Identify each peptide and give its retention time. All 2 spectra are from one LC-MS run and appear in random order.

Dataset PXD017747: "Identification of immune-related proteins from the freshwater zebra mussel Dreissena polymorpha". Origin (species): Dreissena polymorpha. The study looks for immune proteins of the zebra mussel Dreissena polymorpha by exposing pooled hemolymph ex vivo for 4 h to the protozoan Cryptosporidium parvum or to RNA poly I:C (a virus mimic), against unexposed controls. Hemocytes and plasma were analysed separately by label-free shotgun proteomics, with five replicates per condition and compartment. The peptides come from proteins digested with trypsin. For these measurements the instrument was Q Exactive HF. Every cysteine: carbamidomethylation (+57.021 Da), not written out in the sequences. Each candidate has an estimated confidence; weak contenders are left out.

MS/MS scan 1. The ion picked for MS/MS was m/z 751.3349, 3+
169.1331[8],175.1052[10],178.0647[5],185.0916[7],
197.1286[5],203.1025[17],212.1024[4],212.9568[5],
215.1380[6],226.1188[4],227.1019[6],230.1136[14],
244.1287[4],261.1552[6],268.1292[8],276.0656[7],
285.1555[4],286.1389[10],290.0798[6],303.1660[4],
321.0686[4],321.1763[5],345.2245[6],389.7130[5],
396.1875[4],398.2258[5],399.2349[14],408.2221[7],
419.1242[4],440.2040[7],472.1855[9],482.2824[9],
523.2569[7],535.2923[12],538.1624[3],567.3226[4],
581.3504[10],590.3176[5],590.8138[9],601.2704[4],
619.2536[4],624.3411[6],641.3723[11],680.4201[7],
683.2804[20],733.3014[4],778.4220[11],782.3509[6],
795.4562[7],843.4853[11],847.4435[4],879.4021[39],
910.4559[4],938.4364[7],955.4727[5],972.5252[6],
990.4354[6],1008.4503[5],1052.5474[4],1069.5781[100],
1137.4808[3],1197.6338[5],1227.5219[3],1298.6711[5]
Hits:
  LERPAGK(carb)CCEEPVCDFNK 90%
Labelled peaks:
a2: 215.1380
int(PAG): 226.1188
y2-NH3: 244.1287
y2: 261.1552
b7-NH3++: 389.7130
b7++: 398.2258
b3: 399.2349
y3: 408.2221
int(CEE): 419.1242
y7++: 440.2040
int(PVCD): 472.1855
y4: 523.2569
b5: 567.3226
int(PVCDF): 619.2536
b6: 624.3411
y5: 683.2804
b7-NH3: 778.4220
y6: 782.3509
b7: 795.4562
y7: 879.4021
b8-NH3: 938.4364
b8: 955.4727
y8-H2O: 990.4354
y8: 1008.4503
y9: 1137.4808
b10-NH3: 1227.5219
Retention time: 39.0 min

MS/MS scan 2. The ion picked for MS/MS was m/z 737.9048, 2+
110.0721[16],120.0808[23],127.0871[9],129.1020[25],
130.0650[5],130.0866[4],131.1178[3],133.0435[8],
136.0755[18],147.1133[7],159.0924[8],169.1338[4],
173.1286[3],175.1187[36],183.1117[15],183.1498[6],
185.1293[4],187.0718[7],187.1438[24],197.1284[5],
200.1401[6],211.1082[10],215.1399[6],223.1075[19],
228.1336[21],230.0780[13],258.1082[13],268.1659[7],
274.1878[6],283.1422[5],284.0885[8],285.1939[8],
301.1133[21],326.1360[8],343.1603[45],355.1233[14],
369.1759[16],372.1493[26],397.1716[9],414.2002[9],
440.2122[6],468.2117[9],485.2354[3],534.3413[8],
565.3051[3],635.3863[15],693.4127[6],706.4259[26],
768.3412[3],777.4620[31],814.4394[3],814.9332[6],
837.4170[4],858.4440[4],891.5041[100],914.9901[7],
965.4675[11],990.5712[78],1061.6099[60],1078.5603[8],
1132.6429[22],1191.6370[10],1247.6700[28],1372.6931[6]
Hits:
  N(deam)ANIALVFSFLHK 85%
Labelled peaks:
H immonium: 110.0721
F immonium: 120.0808
y1-H2O: 129.1020
y1-NH3: 130.0866
y1: 147.1133
b2: 187.0718
b3-NH3: 284.0885
b3: 301.1133
b4-NH3: 397.1716
b4: 414.2002
b5-NH3: 468.2117
b5: 485.2354
y8: 990.5712
y9: 1061.6099
b10: 1078.5603
b11: 1191.6370
Retention time: 72.8 min